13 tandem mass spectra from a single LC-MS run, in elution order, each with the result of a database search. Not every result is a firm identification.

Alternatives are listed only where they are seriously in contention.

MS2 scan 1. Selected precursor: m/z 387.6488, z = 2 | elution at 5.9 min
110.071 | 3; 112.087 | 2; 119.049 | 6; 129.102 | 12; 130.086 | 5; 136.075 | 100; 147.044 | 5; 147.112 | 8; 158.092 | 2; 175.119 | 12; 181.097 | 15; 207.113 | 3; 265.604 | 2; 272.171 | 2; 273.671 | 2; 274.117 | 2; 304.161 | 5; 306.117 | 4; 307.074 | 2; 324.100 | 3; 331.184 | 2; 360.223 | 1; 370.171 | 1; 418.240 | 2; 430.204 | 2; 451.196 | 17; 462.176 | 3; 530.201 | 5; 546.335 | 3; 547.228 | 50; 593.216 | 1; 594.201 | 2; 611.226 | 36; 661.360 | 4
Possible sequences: not identified
Observed mass: 773.283 Da

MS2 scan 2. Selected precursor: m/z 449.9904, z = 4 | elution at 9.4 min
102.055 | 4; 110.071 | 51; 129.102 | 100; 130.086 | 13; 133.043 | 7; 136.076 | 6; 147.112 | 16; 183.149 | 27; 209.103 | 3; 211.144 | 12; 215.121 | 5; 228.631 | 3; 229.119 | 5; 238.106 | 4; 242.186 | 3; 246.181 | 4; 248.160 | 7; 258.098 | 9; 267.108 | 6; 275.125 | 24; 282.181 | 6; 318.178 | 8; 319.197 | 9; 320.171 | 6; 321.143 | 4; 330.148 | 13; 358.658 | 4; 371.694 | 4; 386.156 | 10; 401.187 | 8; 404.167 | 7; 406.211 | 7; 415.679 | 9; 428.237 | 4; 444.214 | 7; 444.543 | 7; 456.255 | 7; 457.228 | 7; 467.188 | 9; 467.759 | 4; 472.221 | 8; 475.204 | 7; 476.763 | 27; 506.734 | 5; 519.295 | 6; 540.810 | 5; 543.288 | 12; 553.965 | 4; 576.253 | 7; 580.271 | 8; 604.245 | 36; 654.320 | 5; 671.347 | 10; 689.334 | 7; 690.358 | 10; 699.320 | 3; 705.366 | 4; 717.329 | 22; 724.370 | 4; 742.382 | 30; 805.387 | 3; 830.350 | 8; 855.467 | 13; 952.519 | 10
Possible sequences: no peptide assigned
Observed mass: 1795.932 Da

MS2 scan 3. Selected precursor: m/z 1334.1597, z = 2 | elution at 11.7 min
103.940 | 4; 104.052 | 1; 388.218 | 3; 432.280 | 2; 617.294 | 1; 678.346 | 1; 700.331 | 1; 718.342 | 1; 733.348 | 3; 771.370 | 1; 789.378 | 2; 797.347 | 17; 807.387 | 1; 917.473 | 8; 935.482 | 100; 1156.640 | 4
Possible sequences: unknown
Observed mass: 2666.305 Da

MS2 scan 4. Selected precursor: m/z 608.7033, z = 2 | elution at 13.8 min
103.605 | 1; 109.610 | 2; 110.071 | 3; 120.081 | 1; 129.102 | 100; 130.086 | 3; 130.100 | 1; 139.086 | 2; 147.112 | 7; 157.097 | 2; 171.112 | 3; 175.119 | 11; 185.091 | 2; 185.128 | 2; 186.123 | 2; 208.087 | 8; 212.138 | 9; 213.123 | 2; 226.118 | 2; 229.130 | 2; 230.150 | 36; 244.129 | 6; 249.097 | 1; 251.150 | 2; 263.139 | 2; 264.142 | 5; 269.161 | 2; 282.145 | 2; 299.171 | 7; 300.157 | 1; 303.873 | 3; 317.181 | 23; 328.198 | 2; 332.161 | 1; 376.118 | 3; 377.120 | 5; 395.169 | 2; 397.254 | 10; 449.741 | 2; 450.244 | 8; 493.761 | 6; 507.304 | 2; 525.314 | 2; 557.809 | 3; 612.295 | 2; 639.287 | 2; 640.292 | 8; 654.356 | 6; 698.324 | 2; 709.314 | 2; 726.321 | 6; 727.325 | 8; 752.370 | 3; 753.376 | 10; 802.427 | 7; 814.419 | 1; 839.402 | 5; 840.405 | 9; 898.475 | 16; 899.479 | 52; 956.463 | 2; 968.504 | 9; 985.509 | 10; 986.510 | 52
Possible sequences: no confident match
Observed mass: 1215.392 Da

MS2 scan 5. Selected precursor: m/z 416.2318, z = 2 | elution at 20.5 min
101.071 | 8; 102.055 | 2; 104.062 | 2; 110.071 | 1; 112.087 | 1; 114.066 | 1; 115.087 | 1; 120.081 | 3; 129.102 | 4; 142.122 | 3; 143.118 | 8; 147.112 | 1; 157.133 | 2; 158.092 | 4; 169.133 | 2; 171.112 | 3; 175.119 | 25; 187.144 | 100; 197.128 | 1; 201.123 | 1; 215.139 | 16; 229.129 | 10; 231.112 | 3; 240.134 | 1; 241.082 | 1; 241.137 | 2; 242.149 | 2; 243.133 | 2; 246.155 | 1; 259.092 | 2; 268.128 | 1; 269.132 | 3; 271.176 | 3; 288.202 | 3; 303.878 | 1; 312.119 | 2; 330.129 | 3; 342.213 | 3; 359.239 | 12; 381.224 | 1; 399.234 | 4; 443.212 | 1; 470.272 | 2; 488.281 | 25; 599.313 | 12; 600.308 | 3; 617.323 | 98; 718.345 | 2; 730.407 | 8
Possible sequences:
#1 TLEEAIR - 0.95
Observed mass: 830.449 Da
Peak annotations: 102.055 E immonium | 112.087 R-NH3 immonium | 158.092 y1-NH3+ | 175.119 y1+ | 187.144 a2+ | 197.128 b2-H2O+ | 215.139 b2+ | 241.082 internal EE-H2O | 243.133 internal LE | 259.092 internal EE | 271.176 y2-NH3+ | 288.202 y2+ | 312.119 internal EEA-H2O | 330.129 internal EEA | 342.213 y3-NH3+ | 359.239 y3+ | 443.212 internal LEEA | 470.272 y4-H2O+ | 488.281 y4+ | 599.313 y5-H2O+ | 617.323 y5+ | 730.407 y6+

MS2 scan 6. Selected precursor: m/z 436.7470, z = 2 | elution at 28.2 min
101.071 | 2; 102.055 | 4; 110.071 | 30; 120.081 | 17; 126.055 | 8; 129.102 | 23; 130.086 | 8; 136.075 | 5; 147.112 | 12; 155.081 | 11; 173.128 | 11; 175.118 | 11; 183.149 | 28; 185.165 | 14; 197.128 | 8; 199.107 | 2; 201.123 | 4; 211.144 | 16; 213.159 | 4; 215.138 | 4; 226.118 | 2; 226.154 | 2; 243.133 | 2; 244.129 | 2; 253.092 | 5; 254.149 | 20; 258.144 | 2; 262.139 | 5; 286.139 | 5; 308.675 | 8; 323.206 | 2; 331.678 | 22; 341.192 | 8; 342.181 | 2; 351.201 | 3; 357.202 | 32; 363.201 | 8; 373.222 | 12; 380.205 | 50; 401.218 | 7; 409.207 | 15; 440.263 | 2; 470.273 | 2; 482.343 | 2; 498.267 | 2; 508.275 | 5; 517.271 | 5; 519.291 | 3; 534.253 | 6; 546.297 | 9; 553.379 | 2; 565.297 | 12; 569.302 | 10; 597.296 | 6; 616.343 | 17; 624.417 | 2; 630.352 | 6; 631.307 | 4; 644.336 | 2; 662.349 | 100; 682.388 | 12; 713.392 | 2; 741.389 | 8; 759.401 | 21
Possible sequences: no confident match
Observed mass: 871.479 Da

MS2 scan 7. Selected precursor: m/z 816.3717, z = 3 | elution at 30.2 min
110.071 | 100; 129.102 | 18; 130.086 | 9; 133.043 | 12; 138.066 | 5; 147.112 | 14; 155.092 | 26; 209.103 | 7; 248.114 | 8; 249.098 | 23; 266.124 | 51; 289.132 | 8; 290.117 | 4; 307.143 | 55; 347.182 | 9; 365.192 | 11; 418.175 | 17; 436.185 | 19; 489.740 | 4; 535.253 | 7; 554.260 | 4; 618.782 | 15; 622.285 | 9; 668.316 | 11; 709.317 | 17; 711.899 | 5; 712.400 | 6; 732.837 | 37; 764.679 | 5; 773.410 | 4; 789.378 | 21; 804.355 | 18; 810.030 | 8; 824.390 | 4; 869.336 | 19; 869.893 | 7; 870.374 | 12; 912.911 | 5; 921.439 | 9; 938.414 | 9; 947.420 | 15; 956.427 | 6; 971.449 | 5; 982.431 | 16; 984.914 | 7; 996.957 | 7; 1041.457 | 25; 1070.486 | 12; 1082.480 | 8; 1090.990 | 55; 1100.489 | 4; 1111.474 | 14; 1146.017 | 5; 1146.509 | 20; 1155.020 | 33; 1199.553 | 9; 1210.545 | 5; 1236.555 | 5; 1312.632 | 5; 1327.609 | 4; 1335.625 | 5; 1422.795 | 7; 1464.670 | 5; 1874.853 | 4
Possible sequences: unknown
Observed mass: 2446.093 Da

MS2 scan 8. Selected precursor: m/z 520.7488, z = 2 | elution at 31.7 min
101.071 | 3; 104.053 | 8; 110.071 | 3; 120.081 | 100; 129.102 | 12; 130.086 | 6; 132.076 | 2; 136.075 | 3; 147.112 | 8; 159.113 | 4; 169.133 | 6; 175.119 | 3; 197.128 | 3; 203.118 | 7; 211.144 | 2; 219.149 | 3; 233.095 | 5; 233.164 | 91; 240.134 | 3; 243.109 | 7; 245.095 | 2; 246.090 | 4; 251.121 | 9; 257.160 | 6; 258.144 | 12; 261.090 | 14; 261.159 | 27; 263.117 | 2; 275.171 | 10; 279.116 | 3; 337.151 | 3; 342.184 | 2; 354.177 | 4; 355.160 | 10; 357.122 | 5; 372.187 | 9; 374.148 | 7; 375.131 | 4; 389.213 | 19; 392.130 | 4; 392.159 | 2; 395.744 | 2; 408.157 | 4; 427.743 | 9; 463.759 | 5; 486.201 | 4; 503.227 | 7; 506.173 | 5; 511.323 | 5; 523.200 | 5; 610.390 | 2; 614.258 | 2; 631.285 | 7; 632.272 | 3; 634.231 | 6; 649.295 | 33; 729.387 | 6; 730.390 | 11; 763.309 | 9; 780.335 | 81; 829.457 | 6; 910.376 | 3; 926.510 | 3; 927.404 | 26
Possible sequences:
#1 LFMEMNQK - 0.95
Observed mass: 1039.483 Da
Peak annotations: 101.071 Q immonium | 104.053 M immonium | 120.081 F immonium | 129.102 y1-H2O+ | 130.086 y1-NH3+ | 147.112 y1+ | 233.095 internal ME-CO | 233.164 a2+ | 243.109 internal NQ | 246.090 internal MN | 251.121 internal FM-CO | 257.160 y2-H2O+ | 258.144 y2-NH3+ | 261.090 internal ME | 261.159 b2+ | 275.171 y2+ | 279.116 internal FM | 357.122 internal EMN-H2O | 372.187 y3-NH3+ | 374.148 internal MNQ | 375.131 internal EMN | 389.213 y3+ | 392.130 internal MEM | 408.157 internal FME | 503.227 b4-H2O+ | 506.173 internal MEMN | 631.285 y5-H2O+ | 632.272 y5-NH3+ | 649.295 y5+ | 763.309 y6-NH3+ | 780.335 y6+ | 910.376 y7-NH3+ | 927.404 y7+

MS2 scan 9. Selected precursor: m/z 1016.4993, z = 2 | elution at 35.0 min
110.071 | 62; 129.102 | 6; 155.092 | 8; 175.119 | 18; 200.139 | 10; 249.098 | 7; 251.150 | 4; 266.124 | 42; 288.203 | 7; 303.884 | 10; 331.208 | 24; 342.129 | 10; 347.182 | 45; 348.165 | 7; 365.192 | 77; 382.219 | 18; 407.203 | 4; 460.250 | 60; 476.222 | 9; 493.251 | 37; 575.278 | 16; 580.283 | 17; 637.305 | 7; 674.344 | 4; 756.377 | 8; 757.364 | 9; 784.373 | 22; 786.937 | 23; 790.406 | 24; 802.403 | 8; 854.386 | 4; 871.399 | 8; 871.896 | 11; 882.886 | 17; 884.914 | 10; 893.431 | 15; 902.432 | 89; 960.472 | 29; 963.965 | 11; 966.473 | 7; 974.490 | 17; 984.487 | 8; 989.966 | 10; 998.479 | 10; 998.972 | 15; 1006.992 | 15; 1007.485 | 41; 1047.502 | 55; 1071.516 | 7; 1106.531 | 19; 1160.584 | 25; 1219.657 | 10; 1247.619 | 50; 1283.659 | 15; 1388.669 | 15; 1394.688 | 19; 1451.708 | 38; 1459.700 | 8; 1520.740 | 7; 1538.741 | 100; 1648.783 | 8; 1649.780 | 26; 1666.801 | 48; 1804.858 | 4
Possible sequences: no confident match
Observed mass: 2030.984 Da
Part of the spectrum fits: NLHQSGFSLSGTQVDEGVR/2 at m/z 1016.00, with 175.119 y1+ | 331.208 y3+ | 365.192 b3+ | 460.250 y4+ | 493.251 b4+ | 575.278 y5+ | 580.283 b5+ | 637.305 b6+ | 674.344 y6+ | 784.373 b7+ | 802.403 y7+ | 871.399 b8+ | 960.472 y9+ | 984.487 b9+ | 1047.502 y10+ | 1071.516 b10+ | 1160.584 y11+ | 1247.619 y12+ | 1394.688 y13+ | 1451.708 y14+ | 1538.741 y15+ | 1666.801 y16+

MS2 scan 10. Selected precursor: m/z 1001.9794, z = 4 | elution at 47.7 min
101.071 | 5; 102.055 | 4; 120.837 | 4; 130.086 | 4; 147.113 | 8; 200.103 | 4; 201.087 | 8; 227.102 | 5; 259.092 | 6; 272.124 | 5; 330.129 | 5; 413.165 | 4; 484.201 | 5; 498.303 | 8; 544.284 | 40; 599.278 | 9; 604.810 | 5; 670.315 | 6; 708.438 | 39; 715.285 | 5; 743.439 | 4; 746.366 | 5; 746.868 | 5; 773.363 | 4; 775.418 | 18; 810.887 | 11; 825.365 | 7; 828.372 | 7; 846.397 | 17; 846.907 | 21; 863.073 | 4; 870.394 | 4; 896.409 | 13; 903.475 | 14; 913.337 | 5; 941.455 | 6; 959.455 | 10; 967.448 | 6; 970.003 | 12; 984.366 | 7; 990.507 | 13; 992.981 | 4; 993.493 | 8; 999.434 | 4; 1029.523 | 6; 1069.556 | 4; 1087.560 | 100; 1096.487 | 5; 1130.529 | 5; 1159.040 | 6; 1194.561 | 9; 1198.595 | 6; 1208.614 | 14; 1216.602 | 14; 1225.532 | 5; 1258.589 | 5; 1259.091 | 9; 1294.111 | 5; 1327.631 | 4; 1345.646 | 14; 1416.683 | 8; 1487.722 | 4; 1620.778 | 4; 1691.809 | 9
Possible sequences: no confident match
Observed mass: 4003.888 Da

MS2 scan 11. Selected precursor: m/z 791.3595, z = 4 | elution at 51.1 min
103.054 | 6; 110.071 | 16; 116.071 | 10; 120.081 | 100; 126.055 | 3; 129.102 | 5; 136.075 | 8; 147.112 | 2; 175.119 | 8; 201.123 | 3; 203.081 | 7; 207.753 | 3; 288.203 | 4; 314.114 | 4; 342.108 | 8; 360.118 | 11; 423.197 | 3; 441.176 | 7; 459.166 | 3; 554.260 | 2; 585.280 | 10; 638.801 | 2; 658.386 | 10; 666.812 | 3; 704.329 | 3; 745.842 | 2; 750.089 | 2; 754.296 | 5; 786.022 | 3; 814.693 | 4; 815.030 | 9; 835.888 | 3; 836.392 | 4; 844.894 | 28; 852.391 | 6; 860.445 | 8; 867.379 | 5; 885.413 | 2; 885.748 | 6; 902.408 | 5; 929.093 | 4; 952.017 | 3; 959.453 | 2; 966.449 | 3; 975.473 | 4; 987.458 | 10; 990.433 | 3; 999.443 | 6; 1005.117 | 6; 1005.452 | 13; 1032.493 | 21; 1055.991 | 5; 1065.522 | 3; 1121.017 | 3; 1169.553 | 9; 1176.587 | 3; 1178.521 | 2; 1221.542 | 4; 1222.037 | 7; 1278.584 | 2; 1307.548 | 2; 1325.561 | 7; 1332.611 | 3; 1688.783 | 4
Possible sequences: not identified
Observed mass: 3161.409 Da

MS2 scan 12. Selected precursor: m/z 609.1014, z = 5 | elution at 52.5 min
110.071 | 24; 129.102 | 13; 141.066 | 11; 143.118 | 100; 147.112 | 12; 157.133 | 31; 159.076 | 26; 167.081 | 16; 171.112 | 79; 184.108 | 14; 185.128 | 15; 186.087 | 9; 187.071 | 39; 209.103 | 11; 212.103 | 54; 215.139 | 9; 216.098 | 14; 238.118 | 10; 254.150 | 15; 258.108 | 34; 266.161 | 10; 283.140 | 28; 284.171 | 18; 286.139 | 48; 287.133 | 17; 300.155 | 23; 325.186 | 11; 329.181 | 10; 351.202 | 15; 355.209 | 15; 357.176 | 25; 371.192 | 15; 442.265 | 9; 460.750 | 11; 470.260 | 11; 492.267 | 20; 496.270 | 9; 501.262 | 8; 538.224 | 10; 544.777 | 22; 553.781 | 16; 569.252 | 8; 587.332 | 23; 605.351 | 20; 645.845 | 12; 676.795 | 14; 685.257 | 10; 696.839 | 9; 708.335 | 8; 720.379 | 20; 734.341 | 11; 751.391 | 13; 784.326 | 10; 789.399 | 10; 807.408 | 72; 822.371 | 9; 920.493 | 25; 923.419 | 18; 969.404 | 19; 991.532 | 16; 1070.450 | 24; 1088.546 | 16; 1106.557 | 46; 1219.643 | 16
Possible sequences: unknown
Observed mass: 3040.471 Da

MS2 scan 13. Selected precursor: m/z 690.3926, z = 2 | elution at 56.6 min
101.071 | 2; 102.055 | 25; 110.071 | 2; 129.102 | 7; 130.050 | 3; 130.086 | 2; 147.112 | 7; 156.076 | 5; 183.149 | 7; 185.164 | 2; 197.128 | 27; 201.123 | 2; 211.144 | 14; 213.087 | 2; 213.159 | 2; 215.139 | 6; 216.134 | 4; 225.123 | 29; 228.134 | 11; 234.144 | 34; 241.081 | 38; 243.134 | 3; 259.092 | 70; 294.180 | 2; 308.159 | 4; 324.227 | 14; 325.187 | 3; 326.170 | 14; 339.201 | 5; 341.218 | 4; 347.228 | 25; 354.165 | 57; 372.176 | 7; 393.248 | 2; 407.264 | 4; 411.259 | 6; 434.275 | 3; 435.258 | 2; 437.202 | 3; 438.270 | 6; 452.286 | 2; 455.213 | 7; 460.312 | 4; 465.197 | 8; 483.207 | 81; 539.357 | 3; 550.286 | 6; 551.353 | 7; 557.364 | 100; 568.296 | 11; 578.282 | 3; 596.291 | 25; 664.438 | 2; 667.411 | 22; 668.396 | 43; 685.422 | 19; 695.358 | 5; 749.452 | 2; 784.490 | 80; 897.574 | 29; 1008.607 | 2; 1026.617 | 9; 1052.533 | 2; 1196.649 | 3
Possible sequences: unidentified
Observed mass: 1378.771 Da

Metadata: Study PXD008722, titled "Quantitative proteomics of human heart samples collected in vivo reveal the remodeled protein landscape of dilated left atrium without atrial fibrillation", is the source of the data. The sample was taken from Homo sapiens. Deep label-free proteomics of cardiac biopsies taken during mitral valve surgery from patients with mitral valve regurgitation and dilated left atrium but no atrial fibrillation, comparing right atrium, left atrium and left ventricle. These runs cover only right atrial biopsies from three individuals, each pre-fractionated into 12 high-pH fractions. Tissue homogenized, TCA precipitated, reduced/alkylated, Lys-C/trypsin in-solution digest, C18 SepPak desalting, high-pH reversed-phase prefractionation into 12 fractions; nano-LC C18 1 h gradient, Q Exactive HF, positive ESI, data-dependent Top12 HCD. Recorded for this sample: material: right atrium biopsy; clinical group: mitral valve regurgitation; fraction: 12. Enzymatic digestion was performed using trypsin. Peptides were fragmented with HCD.